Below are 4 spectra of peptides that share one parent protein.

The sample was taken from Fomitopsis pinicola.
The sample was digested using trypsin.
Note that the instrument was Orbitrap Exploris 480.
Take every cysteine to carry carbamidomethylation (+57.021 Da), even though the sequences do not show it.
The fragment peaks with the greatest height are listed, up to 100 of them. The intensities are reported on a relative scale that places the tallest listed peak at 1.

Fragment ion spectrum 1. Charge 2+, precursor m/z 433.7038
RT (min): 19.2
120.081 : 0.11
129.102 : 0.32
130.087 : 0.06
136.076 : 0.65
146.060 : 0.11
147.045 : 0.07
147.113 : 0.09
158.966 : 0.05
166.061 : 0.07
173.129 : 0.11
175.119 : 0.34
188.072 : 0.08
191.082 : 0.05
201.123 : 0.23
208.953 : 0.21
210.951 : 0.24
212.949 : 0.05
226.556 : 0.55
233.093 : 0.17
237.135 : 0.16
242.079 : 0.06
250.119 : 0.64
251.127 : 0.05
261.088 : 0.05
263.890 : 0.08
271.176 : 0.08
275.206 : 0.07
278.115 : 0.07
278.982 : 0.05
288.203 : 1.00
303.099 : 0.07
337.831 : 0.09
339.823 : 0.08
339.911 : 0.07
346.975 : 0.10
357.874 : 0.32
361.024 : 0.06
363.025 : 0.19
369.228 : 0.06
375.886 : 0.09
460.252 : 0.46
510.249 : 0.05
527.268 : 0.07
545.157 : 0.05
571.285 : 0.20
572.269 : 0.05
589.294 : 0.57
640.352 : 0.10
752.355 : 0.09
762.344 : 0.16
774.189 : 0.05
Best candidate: NYEGDLR
Confidence in the match: 0.99
Fragment matches: 136.076 -> immonium Y | 175.119 -> y1 | 250.119 -> a2 | 261.088 -> b2-NH3 | 271.176 -> y2-NH3 | 278.115 -> b2 | 288.203 -> y2 | 460.252 -> y4 | 571.285 -> y5-H2O | 572.269 -> y5-NH3 | 589.294 -> y5 | 752.355 -> y6

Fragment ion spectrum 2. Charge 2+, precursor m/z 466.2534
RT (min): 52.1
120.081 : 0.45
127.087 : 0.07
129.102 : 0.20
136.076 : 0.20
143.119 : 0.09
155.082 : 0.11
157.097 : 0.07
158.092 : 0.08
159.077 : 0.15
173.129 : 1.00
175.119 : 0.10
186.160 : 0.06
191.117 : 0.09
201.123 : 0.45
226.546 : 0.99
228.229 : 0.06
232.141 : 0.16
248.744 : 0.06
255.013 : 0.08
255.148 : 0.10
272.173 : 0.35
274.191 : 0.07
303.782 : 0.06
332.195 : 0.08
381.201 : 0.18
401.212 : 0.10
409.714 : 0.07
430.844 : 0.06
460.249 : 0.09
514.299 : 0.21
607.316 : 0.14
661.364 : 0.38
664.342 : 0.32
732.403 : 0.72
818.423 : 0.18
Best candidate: IGPGFLDGR
Confidence in the match: 0.99
Fragment matches: 120.081 -> immonium F | 143.119 -> a2 | 158.092 -> y1-NH3 | 175.119 -> y1 | 232.141 -> y2 | 381.201 -> y7++ | 409.714 -> y8++ | 460.249 -> y4 | 607.316 -> y5 | 664.342 -> y6 | 818.423 -> y8
Probable co-eluting peptide: SLAFIEPR/2 at m/z 466.76, with 201.123 -> b2 | 272.173 -> y2 | 401.212 -> y3 | 514.299 -> y4 | 661.364 -> y5 | 732.403 -> y6

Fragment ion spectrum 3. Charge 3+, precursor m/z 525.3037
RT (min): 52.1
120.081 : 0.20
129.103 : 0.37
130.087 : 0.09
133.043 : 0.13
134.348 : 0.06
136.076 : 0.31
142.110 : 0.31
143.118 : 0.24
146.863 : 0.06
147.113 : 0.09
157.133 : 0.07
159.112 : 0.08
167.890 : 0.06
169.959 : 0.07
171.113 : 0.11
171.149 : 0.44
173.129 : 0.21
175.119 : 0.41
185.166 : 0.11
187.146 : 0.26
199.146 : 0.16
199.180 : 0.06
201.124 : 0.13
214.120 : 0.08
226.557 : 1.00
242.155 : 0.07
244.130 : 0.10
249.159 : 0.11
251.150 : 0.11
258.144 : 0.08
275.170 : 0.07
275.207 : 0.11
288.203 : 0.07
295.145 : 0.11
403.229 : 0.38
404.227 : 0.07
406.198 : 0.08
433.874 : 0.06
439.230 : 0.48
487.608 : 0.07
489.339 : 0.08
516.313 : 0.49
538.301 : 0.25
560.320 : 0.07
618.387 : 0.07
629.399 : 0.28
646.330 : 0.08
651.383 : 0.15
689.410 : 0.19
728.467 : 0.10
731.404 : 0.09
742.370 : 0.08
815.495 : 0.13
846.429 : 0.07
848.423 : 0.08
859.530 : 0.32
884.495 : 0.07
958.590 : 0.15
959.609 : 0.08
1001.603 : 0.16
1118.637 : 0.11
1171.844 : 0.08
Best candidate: VVSGLCVGLAETIKK
Confidence in the match: 0.99
Fragment matches: 129.103 -> y1-H2O | 130.087 -> y1-NH3 | 133.043 -> immonium C(cam) | 147.113 -> y1 | 171.149 -> a2 | 199.146 -> b2 | 275.207 -> y2 | 489.339 -> y4 | 618.387 -> y5 | 689.410 -> y6 | 859.530 -> y8 | 958.590 -> y9 | 1118.637 -> y10

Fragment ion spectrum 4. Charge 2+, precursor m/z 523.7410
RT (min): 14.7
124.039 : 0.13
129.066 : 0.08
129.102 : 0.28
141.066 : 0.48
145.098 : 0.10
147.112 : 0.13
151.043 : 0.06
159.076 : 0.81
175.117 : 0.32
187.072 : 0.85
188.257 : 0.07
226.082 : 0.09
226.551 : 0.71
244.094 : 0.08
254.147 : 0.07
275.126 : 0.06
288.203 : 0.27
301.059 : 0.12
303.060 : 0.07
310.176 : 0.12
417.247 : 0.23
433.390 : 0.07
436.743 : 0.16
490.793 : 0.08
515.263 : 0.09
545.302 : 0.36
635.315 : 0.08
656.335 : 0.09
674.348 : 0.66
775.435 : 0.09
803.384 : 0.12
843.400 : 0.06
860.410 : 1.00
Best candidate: GEGEEQELR
Confidence in the match: 0.99
Fragment matches: 159.076 -> a2 | 175.117 -> y1 | 187.072 -> b2 | 226.082 -> b3-H2O | 244.094 -> b3 | 288.203 -> y2 | 417.247 -> y3 | 545.302 -> y4 | 656.335 -> y5-H2O | 674.348 -> y5 | 803.384 -> y6 | 843.400 -> y7-NH3 | 860.410 -> y7

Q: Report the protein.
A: Importin N-terminal domain-containing protein (FOMPIDRAFT_154393, S8FSV2, Fomitopsis schrenkii).

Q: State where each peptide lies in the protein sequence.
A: NYEGDLR (271-277), GEGEEQELR (523-531), VVSGLCVGLAETIKK (772-786), IGPGFLDGR (787-795).

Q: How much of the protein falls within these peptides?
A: 40 of 1083 residues, which is 4%.